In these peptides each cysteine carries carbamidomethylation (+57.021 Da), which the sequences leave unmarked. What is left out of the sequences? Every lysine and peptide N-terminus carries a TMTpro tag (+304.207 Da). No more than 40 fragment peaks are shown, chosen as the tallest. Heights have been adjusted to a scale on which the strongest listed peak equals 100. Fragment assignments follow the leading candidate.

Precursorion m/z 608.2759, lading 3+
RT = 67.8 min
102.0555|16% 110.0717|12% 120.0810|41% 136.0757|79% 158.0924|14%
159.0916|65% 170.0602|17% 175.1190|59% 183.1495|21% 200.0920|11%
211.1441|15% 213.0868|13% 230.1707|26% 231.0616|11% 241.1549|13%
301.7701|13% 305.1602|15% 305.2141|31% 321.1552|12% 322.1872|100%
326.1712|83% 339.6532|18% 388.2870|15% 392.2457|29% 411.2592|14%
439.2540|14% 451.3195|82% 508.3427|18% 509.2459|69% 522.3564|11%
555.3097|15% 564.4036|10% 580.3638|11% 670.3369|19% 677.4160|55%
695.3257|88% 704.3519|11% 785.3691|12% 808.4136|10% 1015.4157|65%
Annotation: 136.08 imm. Y | 158.09 y1-17 | 159.09 imm. W | 175.12 y1 | 231.06 internal-DD | 305.21 whole tag | 321.16 y2-17 | 339.65 y5-17^2 | 392.25 b1 | 509.25 y4 | 555.31 b2 | 670.34 b3 | 695.33 y5 | 785.37 b4 | 808.41 y6 | 1015.42 b6
Proposed peptides: {"SYDDDDIWGNYR": 0.99}
Mods: only the fixed ones
Chemical formula: C74[13C]7H112N18[15N]2O28
Calculated monoisotopic mass: 1821.8130 Da
Precursor mass error: -3.9 ppm
Share of listed intensity explained: 48%
Bond coverage: 8 of 11
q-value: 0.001
Order taken from the database: G9-Y11

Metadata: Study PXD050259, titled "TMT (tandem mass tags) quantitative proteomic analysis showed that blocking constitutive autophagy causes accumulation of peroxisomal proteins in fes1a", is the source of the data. The sample comes from Arabidopsis thaliana. Peptides were produced with trypsin as the protease. MS instrument: Q Exactive HF | fragmentation: HCD.